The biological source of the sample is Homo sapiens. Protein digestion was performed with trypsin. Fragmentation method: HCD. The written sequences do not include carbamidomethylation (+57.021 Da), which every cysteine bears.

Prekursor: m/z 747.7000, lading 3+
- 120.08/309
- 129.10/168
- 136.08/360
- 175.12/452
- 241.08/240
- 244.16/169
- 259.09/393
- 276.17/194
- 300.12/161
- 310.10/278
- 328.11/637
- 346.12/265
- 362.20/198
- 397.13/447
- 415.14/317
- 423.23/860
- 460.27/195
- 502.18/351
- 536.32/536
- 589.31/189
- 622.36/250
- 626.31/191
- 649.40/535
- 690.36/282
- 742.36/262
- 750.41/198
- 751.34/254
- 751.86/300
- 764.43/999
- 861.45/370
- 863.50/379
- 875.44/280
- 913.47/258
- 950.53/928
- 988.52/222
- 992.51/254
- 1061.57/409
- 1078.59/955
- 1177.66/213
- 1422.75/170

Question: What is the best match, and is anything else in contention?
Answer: (+42.01)-DTSSSPTTGSTVQSVDLIFTR
Certainty: 99%

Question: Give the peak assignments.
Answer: 175.12 -> y1 | 276.17 -> y2 | 423.23 -> y3 | 536.32 -> y4 | 649.40 -> y5 | 764.43 -> y6 | 863.50 -> y7 | 950.53 -> y8 | 1078.59 -> y9 | 1177.66 -> y10 | 1422.75 -> y13 | 861.45 -> y16++ | 259.09 -> b2 | 346.12 -> b3 | 1061.57 -> y9-NH3 | 241.08 -> b2-H2O | 328.11 -> b3-H2O | 415.14 -> b4-H2O | 502.18 -> b5-H2O | 362.20 -> internal IFT | 120.08 -> imm F

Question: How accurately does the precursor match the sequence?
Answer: The m/z should be 747.7009 in theory, so the error is -1.2 ppm.

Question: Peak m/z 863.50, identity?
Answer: The annotation at m/z 863.50 is y7, which stands for the last 7 residues (VDLIFTR), charge 1+.

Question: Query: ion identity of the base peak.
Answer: m/z 764.43: y6, the last 6 residues (DLIFTR), charge 1+.